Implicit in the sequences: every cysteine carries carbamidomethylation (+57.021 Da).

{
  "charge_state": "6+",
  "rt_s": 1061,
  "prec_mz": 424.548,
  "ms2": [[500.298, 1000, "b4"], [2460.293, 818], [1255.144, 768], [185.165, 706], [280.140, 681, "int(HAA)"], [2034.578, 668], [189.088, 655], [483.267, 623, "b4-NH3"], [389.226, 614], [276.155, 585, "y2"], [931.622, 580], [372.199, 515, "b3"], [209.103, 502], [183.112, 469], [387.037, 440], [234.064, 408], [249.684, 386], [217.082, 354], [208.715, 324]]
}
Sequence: RTNKPCFESEVLEHAAHLFEK
Estimated confidence: 60%

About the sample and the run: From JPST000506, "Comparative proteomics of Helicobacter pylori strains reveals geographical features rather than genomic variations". Sample conditions: organism: Helicobacter pylori. For digestion, trypsin was used.